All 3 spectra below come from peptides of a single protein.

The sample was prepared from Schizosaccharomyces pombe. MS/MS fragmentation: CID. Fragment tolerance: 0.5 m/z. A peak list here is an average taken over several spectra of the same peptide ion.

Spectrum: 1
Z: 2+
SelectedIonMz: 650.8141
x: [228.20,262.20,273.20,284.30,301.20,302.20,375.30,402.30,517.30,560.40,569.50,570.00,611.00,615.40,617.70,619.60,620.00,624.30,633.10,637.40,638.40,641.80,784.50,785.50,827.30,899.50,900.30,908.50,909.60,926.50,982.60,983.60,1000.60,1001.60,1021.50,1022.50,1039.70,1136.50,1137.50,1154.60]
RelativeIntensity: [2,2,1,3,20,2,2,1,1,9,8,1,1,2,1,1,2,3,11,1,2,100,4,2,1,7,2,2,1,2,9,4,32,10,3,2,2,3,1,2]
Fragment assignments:
262.20: y2
301.20: b2
375.30: y3
517.30: b4
560.40: y9-18^2
569.50: y9^2
641.80: precursor-18^2
784.50: y6
785.50: y6 13C
899.50: y7
908.50: b7-18
909.60: b7-18 13C
926.50: b7
982.60: y8-18
1000.60: y8
1001.60: y8 13C
1021.50: b8-18
1022.50: b8-18 13C
1039.70: b8
1136.50: b9-18
1137.50: b9-18 13C
1154.60: b9
Plausible peptides:
1) YHTDFYVIDK - secure

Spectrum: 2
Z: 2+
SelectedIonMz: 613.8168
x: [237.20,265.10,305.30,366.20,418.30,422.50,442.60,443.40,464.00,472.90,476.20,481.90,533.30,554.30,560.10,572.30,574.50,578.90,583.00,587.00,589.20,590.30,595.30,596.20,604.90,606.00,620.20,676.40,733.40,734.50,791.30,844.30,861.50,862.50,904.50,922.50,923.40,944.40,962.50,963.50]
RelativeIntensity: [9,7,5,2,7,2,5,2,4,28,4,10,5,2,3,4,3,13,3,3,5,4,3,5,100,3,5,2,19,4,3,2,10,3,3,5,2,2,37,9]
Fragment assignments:
237.20: a2
265.10: b2
305.30: y3
366.20: b3
418.30: y4
472.90: y9-18^2
476.20: b4-18
481.90: y9^2
533.30: y5
604.90: precursor-18^2
676.40: b6-18
733.40: y7
734.50: y7 13C
791.30: b7-18
861.50: y8
862.50: y8 13C
904.50: b8-18
922.50: b8
923.40: b8 13C
962.50: y9
963.50: y9 13C
Plausible peptides:
1) TYTQISDISAK - secure

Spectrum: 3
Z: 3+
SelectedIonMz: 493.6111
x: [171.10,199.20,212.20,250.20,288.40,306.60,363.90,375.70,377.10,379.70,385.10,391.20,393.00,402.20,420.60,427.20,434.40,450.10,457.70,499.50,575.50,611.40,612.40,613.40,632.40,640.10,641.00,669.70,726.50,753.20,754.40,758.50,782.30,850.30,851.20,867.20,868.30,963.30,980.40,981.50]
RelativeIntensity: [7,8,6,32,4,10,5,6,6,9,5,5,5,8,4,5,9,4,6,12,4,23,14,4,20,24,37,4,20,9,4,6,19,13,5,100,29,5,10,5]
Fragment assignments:
171.10: a2
199.20: b2
250.20: y4^2
306.60: y5^2
363.90: y6^2
377.10: b6^2
385.10: y3-17
402.20: y3
434.40: b7^2
499.50: y4
575.50: y9^2
640.10: b5
641.00: y10^2
726.50: y6
753.20: b6
867.20: b7
868.30: b7 13C
980.40: b8
981.50: b8 13C
Plausible peptides:
1) VVMFYLNLPNIR - secure

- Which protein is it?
  Aspartate--tRNA ligase, cytoplasmic (dps1, O74407).

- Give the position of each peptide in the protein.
  TYTQISDISAK (91-101), YHTDFYVIDK (462-471), VVMFYLNLPNIR (555-566).

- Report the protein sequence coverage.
  33 of 580 residues (6%).